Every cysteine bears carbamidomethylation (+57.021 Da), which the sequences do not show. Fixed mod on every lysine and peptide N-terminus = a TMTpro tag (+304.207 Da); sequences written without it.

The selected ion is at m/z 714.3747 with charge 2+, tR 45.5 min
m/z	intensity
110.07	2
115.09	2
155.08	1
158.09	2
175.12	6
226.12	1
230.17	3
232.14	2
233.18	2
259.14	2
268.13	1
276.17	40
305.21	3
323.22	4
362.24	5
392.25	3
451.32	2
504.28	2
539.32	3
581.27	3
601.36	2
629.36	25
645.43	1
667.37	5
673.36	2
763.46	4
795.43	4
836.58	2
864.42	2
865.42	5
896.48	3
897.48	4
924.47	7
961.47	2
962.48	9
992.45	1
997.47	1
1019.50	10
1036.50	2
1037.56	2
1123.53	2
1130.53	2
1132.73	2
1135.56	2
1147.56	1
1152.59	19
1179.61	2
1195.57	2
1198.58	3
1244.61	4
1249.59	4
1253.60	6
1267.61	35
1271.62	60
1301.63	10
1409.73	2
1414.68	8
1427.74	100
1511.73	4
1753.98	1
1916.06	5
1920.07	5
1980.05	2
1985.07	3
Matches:
1. SFQQELDTR, probability 99%
Chemical formula: C55[13C]7H99N15[15N]2O21
Calculated monoisotopic mass: 1426.7377 Da
Intensity explained: 43%
Source protein: Translin-associated protein X (Tsnax, Q9JHB5)
Measured neutral mass: 1426.735 Da
Order not fixed by the main ion series: none
Ion assignments: 158.09 y1-NH3, 175.12 y1, 259.14 y2-NH3, 276.17 y2, 305.21 whole tag, 392.25 b1, 504.28 y4, 539.32 b2, 667.37 b3, 795.43 b4, 896.48 a5, 924.47 b5, 1036.50 y8, 1037.56 b6, 1135.56 b7-NH3, 1152.59 b7, 1427.74 precursor

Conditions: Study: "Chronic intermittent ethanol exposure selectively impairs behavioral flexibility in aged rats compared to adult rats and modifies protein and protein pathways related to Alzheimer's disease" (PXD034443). The sample analysed here came from Rattus norvegicus. The sample: material: hippocampus; time: young adult (8 weeks old at start); tmt mix: ethanol gavage and water gavage rats; fraction: 17. Peptides were produced with trypsin as the protease. What were the spectra measured on? Q Exactive HF.